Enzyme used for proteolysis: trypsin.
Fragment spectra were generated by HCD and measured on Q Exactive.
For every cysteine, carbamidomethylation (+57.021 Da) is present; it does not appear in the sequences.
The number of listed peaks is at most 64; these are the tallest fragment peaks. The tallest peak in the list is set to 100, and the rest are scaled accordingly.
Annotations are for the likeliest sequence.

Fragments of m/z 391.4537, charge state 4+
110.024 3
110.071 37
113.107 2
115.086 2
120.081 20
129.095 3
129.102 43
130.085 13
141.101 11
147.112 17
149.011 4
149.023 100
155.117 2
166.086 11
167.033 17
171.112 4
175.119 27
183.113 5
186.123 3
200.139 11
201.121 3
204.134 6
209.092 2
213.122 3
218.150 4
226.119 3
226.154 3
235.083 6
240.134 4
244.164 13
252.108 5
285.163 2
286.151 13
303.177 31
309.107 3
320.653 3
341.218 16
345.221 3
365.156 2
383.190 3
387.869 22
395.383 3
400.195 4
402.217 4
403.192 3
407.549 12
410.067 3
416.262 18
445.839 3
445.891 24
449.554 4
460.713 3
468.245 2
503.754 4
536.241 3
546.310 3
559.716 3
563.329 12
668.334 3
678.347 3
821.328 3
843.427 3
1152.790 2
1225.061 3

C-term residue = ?
Arginine, written R.

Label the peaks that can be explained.
120.081 imm(F), 175.119 y1, 200.139 a2, 286.151 y2-NH3, 303.177 y2, 383.190 b9+++, 407.549 y9+++, 416.262 y3, 445.891 y10+++, 468.245 y7++, 546.310 y8++, 563.329 y4, 668.334 y10++, 678.347 y5

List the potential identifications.
1. NIDEREKDFLQR - confident, 99%

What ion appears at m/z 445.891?
m/z 445.891 is due to y10+++, that is, the last 10 residues (DEREKDFLQR), charge 3+.